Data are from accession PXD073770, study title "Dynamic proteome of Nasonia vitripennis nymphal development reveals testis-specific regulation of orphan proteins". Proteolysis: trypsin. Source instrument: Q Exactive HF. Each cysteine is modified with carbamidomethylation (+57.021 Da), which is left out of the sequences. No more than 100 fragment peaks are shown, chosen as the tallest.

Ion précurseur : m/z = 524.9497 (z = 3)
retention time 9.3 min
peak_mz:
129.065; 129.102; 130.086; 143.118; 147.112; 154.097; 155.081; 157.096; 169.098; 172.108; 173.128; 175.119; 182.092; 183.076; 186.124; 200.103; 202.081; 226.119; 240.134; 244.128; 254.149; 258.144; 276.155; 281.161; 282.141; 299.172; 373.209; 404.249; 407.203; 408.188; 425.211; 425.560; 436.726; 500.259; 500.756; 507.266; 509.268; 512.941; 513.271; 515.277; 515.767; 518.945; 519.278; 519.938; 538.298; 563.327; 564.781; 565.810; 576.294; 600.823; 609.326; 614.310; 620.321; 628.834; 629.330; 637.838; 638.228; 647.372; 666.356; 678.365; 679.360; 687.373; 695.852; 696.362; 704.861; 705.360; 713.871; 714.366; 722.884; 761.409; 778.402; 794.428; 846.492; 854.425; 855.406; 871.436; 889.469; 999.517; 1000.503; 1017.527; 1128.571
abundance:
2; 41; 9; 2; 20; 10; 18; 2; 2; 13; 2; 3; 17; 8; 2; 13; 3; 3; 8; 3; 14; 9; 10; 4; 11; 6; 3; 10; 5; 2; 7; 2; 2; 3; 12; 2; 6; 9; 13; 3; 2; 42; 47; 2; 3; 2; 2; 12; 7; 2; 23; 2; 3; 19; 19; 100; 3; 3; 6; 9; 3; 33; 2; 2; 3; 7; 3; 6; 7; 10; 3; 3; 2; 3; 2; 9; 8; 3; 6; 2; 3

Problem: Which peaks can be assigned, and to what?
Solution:
129.10 → y1-H2O
130.09 → y1-NH3
147.11 → y1
157.10 → internal VG
172.11 → a2
182.09 → b2-H2O
183.08 → b2-NH3
200.10 → b2
244.13 → internal KD
258.14 → y2-H2O
276.16 → y2
281.16 → b3-H2O
282.14 → b3-NH3
299.17 → b3
404.25 → y3
425.21 → b5-H2O
425.56 → y11 3+
436.73 → y7-NH3 2+
500.26 → y8-H2O 2+
500.76 → y8-NH3 2+
509.27 → y8 2+
518.95 → precursor-H2O 3+
519.28 → y4
538.30 → b6-H2O
565.81 → y9 2+
576.29 → b11-H2O 2+
600.82 → y10-NH3 2+
609.33 → y10 2+
628.83 → y11-H2O 2+
629.33 → y11-NH3 2+
637.84 → y11 2+
647.37 → y5
666.36 → b7-H2O
678.37 → y12-H2O 2+
687.37 → y12 2+
704.86 → b13-H2O 2+
705.36 → b13-NH3 2+
713.87 → b13 2+
714.37 → y13-NH3 2+
722.88 → y13 2+
761.41 → y6
889.47 → y7
999.52 → y8-H2O
1000.50 → y8-NH3
1017.53 → y8

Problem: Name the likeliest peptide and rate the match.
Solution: QAVGSLQQNKDKEK
Conf.: high, 99%